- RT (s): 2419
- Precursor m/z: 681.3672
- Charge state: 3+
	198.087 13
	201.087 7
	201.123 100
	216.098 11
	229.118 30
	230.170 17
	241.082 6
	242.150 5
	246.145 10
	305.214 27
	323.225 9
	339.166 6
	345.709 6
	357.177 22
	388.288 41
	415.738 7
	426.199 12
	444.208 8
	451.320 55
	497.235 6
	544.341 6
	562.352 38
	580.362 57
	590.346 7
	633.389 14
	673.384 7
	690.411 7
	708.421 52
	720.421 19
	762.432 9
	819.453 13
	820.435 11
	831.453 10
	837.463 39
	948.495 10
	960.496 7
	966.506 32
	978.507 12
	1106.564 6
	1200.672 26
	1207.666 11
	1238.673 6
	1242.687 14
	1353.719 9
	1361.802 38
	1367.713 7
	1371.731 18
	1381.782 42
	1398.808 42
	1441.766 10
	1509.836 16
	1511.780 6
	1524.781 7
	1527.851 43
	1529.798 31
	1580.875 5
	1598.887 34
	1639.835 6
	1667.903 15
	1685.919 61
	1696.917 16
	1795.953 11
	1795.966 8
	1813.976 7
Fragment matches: 451.32 y1 +K[TMTpro] | 580.36 y2 +E | 708.42 y3 +Q | 837.46 y4 +E | 966.51 y5 +E | 1398.81 y6 +K[TMTpro] | 1527.85 y7 +E | 1598.89 y8 +A | 1685.92 y9 +S | 1813.98 y10 +Q | 229.12 b2 +DL | 357.18 b3 +Q | 444.21 b4 +S | 562.35 y2-H2O | 690.41 y3-H2O | 345.71 y3-H2O²⁺ | 819.45 y4-H2O | 820.44 y4-NH3 | 948.50 y5-H2O | 1381.78 y6-NH3 | 1509.84 y7-H2O | 1580.88 y8-H2O | 1667.90 y9-H2O | 1795.97 y10-H2O | 339.17 b3-H2O | 426.20 b4-H2O | 497.24 b5-H2O | 201.12 a2 | 198.09 internal QS-H2O | 201.09 internal AE | 216.10 internal QS | 242.15 internal LQ | 633.39 internal AEK[TMTpro] | 720.42 internal SAEK[TMTpro] | 762.43 internal AEK[TMTpro]E | 305.21 cleaved tag
Potential peptides:
#1 DLQSAEK[TMTpro]EEQEK[TMTpro] (0.99)
Elemental formula: C74[13C]14H146N18[15N]4O32; Theoretical neutral mass: 2041.0825 Da; Intensity explained: 71%; Bonds covered: 10 of 11; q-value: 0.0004

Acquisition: organism=Rattus norvegicus. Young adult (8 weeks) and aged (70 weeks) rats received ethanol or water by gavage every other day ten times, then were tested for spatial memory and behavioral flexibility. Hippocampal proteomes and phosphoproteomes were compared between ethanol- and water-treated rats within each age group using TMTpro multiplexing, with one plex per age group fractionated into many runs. Recorded for this sample: material: hippocampus; time: young adult (8 weeks old at start); tmt mix: ethanol gavage and water gavage rats; fraction: 7. The protease here was trypsin. The instrument used was Q Exactive HF.